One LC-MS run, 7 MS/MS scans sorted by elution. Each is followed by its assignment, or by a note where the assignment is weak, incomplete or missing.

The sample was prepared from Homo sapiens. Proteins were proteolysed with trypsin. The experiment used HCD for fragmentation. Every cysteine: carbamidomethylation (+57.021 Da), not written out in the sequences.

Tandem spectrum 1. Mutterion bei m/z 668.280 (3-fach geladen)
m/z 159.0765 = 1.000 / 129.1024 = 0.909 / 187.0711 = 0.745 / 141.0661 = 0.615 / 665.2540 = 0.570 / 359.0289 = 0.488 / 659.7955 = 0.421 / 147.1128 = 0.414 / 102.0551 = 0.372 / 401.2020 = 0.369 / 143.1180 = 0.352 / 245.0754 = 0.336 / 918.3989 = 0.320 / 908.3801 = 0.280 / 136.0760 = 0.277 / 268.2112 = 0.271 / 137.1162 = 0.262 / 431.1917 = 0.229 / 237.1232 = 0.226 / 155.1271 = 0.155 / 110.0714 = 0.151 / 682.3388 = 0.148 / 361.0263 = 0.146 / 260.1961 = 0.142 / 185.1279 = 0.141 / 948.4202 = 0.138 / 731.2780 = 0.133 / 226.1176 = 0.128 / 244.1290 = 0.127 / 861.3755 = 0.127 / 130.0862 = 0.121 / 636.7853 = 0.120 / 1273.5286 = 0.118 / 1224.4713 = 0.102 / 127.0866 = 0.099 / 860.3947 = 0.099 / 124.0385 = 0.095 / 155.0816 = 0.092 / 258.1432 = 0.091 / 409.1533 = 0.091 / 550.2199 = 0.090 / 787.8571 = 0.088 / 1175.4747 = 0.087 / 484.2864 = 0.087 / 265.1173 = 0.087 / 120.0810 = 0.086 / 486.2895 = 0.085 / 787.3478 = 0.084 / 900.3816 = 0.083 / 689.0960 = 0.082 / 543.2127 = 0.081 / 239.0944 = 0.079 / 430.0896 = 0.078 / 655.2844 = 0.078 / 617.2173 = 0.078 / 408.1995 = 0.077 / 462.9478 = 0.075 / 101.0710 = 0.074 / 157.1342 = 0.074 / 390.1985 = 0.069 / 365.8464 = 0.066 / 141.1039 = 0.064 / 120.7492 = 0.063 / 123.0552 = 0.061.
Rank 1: GEDEDKGPPCGPVN(deam)CNEK (probable)
Mods: deamidation on N14
Species: Homo sapiens
Identified fragments: 159.0765 -> a2, 129.1024 -> y1-H2O, 187.0711 -> b2, 665.2540 -> y5, 147.1128 -> y1, 102.0551 -> imm(E), 918.3989 -> y8, 431.1917 -> y7²⁺, 731.2780 -> b7, 861.3755 -> y7, 130.0862 -> y1-NH3, 258.1432 -> y2-H2O, 1175.4747 -> y10, 900.3816 -> y8-H2O, 543.2127 -> b10²⁺, 390.1985 -> y3

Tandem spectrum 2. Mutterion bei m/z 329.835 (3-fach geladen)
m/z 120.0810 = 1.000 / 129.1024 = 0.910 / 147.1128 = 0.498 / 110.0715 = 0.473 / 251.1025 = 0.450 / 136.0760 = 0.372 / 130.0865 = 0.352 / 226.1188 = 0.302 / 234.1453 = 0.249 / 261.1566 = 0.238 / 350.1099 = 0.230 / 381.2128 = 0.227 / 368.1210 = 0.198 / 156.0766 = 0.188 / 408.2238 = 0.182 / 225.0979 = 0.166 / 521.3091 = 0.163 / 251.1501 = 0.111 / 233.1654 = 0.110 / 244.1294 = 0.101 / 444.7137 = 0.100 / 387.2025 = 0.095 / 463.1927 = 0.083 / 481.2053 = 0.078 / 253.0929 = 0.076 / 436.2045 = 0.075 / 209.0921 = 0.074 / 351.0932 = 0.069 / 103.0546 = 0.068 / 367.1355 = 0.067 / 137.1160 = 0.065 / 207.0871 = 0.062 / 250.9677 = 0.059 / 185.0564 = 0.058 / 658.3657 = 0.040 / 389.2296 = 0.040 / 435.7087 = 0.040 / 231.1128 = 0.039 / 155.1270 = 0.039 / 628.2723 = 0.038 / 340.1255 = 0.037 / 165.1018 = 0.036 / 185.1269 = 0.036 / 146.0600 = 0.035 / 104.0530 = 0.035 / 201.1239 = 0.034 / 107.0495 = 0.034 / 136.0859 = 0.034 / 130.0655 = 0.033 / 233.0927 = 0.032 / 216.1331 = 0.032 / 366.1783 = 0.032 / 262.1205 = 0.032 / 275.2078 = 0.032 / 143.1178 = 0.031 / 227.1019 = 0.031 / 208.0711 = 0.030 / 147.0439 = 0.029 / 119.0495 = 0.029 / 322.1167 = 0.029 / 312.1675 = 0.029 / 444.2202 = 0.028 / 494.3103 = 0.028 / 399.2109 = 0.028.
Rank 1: VDN(deam)HLFNK (confident)
Mods: deamidation on N3
Identified fragments: 120.0810 -> imm(F), 129.1024 -> y1-H2O, 147.1128 -> y1, 110.0715 -> imm(H), 130.0865 -> y1-NH3, 261.1566 -> y2, 368.1210 -> internal DN(deam)H, 408.2238 -> y3, 521.3091 -> y4, 244.1294 -> y2-NH3, 444.7137 -> y7²⁺, 387.2025 -> y6²⁺, 481.2053 -> internal DN(deam)HL, 436.2045 -> y7-NH3²⁺, 658.3657 -> y5, 435.7087 -> y7-H2O²⁺, 366.1783 -> internal N(deam)HL

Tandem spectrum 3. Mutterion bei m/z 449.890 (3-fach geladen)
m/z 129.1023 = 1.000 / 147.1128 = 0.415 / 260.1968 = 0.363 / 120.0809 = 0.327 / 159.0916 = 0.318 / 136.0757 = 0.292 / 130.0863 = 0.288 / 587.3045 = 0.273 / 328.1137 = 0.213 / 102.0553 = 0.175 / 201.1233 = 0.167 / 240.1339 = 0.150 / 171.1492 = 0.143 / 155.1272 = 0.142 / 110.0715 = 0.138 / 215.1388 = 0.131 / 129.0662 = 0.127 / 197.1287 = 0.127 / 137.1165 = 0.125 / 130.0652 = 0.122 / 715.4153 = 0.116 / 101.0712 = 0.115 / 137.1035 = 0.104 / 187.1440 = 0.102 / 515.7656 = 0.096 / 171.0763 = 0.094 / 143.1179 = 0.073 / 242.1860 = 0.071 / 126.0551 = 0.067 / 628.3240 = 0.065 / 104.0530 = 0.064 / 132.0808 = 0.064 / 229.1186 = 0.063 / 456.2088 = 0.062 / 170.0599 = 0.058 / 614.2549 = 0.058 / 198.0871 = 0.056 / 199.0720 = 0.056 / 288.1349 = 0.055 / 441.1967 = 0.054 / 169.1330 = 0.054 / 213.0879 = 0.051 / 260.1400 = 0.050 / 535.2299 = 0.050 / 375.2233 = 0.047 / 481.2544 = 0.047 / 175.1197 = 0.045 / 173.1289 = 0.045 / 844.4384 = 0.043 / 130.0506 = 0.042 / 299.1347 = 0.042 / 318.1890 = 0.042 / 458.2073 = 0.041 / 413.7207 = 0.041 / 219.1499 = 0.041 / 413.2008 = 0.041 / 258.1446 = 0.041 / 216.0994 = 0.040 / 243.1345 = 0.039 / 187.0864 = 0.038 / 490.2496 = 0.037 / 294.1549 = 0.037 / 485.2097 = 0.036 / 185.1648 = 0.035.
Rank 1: QSTWEKPDDLK at M+1 (probable)
Mods: none
Species: Homo sapiens
Identified fragments: 129.1023 -> y1-H2O, 147.1128 -> y1, 260.1968 -> y2, 159.0916 -> imm(W), 130.0863 -> y1-NH3, 587.3045 -> y5, 328.1137 -> internal PDD, 102.0553 -> imm(E), 101.0712 -> a1, 515.7656 -> y8²⁺, 242.1860 -> y2-H2O, 456.2088 -> internal KPDD, 614.2549 -> b5-H2O, 198.0871 -> b2-H2O, 199.0720 -> b2-NH3, 441.1967 -> internal PDDL, 535.2299 -> b9-H2O²⁺, 375.2233 -> y3, 844.4384 -> y7, 299.1347 -> b3-H2O, 413.7207 -> y7-H2O²⁺, 216.0994 -> b2, 490.2496 -> y4, 294.1549 -> y5²⁺, 485.2097 -> b4-H2O

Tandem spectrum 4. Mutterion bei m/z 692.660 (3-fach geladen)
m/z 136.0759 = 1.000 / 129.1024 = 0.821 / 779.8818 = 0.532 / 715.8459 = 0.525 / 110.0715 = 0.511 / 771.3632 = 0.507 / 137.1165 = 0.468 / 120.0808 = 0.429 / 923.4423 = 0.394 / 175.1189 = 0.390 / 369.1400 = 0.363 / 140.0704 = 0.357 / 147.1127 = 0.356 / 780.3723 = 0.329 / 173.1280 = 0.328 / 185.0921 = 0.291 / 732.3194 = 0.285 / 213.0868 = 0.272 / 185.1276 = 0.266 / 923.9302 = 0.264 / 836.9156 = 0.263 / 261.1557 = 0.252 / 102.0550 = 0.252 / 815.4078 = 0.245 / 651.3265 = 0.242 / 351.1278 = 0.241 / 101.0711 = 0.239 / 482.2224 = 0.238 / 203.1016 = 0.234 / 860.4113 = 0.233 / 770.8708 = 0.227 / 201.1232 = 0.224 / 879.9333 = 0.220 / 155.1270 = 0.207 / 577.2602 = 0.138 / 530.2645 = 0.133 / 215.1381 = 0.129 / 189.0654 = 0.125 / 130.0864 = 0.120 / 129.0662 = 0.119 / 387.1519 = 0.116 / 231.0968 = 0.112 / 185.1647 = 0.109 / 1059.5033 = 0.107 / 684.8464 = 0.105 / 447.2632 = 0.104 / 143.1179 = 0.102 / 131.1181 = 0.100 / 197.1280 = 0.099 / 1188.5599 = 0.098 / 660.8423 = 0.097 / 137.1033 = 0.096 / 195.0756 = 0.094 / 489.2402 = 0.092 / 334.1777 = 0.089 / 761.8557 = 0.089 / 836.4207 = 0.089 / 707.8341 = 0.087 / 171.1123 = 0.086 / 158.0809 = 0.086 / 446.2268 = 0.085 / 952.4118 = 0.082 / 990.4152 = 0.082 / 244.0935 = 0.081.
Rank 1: ETSSLQELEAQKQDAQDR (probable)
Mods: none
Species: Homo sapiens
Identified fragments: 779.8818 -> y13²⁺, 715.8459 -> y12²⁺, 771.3632 -> y13-NH3²⁺, 923.4423 -> y16²⁺, 175.1189 -> y1, 732.3194 -> y6, 213.0868 -> b2-H2O, 102.0550 -> a1, 651.3265 -> y11²⁺, 101.0711 -> imm(Q), 203.1016 -> a2, 860.4113 -> y7, 770.8708 -> y13-H2O²⁺, 879.9333 -> y15²⁺, 530.2645 -> y9²⁺, 387.1519 -> b4-H2O, 231.0968 -> b2, 1059.5033 -> y9, 1188.5599 -> y10, 489.2402 -> y4, 836.4207 -> y14²⁺

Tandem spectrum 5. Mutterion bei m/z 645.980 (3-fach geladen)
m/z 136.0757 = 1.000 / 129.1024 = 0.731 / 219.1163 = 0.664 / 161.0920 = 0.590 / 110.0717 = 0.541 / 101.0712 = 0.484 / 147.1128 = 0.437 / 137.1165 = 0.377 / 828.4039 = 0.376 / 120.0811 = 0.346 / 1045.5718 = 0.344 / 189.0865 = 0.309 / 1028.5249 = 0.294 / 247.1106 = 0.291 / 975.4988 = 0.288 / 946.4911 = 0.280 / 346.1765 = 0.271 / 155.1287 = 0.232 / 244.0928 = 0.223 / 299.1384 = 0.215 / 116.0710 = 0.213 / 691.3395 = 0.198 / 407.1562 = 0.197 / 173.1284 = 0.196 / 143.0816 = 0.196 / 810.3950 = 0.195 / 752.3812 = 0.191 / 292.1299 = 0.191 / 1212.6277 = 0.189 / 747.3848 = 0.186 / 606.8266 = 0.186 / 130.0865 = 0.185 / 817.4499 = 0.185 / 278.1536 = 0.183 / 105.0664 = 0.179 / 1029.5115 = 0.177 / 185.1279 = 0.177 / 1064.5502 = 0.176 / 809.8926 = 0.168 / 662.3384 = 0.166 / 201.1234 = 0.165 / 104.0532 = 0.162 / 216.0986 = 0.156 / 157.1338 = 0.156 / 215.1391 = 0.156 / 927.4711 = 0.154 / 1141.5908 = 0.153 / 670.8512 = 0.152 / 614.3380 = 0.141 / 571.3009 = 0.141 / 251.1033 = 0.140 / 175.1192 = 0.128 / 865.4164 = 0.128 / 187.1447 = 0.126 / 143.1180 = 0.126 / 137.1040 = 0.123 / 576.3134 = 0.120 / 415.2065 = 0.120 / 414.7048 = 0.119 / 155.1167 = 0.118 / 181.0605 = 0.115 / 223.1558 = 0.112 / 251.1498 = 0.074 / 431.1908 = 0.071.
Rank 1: TSQDYQALTVHDNLAMK at M+1 (probable)
Mods: none
Species: Homo sapiens
Identified fragments: 136.0757 -> imm(Y), 129.1024 -> y1-H2O, 161.0920 -> a2, 110.0717 -> imm(H), 101.0712 -> imm(Q), 147.1128 -> y1, 828.4039 -> y7, 189.0865 -> b2, 1028.5249 -> y9, 346.1765 -> y6²⁺, 244.0928 -> internal QD, 299.1384 -> b3-H2O, 691.3395 -> y6, 407.1562 -> internal QDY, 173.1284 -> internal TV-CO, 810.3950 -> y7-H2O, 752.3812 -> y13²⁺, 292.1299 -> internal YQ, 1212.6277 -> y11, 606.8266 -> y11²⁺, 130.0865 -> y1-NH3, 278.1536 -> y2, 185.1279 -> internal AL, 809.8926 -> y14²⁺, 662.3384 -> y12-NH3²⁺, 201.1234 -> internal TV, 104.0532 -> imm(M), 216.0986 -> internal SQ, 157.1338 -> internal AL-CO, 215.1391 -> internal LT, 927.4711 -> y8, 1141.5908 -> y10, 670.8512 -> y12²⁺, 571.3009 -> y10²⁺, 865.4164 -> y15-NH3²⁺, 187.1447 -> internal LT-CO, 576.3134 -> y5, 415.2065 -> y7²⁺+i, 414.7048 -> y7²⁺

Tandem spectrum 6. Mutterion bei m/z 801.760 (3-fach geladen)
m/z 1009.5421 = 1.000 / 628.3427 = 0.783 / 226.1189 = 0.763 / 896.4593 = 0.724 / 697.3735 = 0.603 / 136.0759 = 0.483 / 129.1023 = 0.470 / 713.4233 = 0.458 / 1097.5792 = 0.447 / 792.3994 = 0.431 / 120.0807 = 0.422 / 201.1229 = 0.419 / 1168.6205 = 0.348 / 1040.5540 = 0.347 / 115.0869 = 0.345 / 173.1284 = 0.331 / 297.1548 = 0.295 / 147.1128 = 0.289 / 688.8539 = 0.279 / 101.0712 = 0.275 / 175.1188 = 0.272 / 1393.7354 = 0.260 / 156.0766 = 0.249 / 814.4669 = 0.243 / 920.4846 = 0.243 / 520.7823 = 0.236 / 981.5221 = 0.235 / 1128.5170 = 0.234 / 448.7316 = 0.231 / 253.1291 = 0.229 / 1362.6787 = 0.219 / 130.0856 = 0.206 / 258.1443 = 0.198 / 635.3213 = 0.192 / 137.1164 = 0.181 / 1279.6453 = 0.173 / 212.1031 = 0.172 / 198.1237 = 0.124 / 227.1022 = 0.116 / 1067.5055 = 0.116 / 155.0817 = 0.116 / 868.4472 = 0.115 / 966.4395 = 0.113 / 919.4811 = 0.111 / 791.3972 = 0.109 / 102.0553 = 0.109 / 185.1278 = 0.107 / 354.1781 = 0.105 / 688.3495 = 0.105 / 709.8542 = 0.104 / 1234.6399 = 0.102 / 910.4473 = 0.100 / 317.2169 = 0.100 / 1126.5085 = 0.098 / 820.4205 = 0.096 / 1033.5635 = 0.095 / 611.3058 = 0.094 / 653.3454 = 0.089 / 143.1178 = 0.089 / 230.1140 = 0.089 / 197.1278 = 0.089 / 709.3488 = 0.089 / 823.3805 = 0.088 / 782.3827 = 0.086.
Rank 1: QNRPSLAELPQAGPETPGLEGLK at M+1 (probable)
Mods: none
Species: Homo sapiens
Identified fragments: 1009.5421 -> b9, 226.1189 -> internal AGP, 896.4593 -> b8, 697.3735 -> y14²⁺, 129.1023 -> y1-H2O, 713.4233 -> y7, 1097.5792 -> y11, 1168.6205 -> y12, 1040.5540 -> y10, 297.1548 -> internal PQA, 147.1128 -> y1, 688.8539 -> y14-NH3²⁺, 101.0712 -> a1, 1393.7354 -> y14, 814.4669 -> y8, 520.7823 -> y10²⁺, 448.7316 -> b8²⁺, 130.0856 -> y1-NH3, 1279.6453 -> y13-NH3, 102.0553 -> imm(E), 354.1781 -> internal PQAG, 1234.6399 -> b11, 317.2169 -> y3, 653.3454 -> b12²⁺

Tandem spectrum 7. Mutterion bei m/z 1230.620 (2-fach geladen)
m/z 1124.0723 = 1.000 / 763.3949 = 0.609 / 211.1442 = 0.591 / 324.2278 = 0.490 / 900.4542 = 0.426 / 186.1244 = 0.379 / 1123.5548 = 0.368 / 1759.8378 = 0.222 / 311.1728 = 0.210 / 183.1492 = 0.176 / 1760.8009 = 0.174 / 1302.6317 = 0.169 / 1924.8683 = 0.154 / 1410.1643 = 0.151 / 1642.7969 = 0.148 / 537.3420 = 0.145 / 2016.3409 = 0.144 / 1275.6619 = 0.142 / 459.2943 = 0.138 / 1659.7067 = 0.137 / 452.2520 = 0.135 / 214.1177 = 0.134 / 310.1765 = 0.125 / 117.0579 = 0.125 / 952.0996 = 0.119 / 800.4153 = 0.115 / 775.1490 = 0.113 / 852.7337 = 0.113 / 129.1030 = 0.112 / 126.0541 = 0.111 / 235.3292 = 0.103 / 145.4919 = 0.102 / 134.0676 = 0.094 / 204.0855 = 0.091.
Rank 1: NVPILYTASQACLQHPDVAAYK at M+1 (possible) / NVPILYTASQACLQ(deam)HPDVAAYK (unlikely)
The extra dalton could be deamidation or an isotope peak.
Species: Homo sapiens
Identified fragments (first sequence): 763.3949 -> y7, 324.2278 -> internal PIL, 900.4542 -> y8, 186.1244 -> a2, 1123.5548 -> y20²⁺, 1759.8378 -> y16, 311.1728 -> b3, 537.3420 -> b5, 452.2520 -> y4, 214.1177 -> b2, 310.1765 -> y2, 129.1030 -> y1-H2O